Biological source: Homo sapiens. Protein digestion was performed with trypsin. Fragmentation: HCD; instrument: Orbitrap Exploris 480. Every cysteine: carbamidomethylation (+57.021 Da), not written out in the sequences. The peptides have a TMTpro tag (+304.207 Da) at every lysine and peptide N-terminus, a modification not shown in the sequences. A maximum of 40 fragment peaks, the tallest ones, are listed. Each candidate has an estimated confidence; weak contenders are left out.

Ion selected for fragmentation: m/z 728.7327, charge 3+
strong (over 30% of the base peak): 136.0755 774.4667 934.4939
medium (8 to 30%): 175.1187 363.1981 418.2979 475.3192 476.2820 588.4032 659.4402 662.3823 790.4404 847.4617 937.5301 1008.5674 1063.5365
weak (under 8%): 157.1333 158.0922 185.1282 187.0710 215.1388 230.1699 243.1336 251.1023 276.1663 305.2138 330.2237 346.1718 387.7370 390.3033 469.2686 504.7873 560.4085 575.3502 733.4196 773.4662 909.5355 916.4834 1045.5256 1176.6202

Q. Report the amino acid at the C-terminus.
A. R = arginine.

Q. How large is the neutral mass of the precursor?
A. A neutral mass of 2183.176 Da follows from (m/z − 1.00728) × 3.

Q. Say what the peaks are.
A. 175.12: y1, 276.17: y2, 363.20: y3, 476.28: y4, 575.35: y5, 662.38: y6, 733.42: y7, 790.44: y8, 847.46: y9, 934.49: y10, 1063.54: y11, 1176.62: y12, 418.30: b1, 475.32: b2, 588.40: b3, 659.44: b4, 774.47: b5, 937.53: b6, 1008.57: b7, 158.09: y1-NH3, 346.17: y3-NH3, 916.48: y10-H2O, 1045.53: y11-H2O, 390.30: a1, 560.41: a3, 909.54: a6, 157.13: int LA-CO, 185.13: int LA, 187.07: int AD, 215.14: int LE-CO, 243.13: int LE, 136.08: imm Y, 305.21: tag ion

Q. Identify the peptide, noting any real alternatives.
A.
1) IGLADYALESGGASVISTR (high)

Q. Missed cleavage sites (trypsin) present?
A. Zero missed sites.

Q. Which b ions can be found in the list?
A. b1, b2, b3, b4, b5, b6 and b7.

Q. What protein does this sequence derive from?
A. SUN domain-containing protein 2 (SUN2, Q9UH99), residues 544 to 562.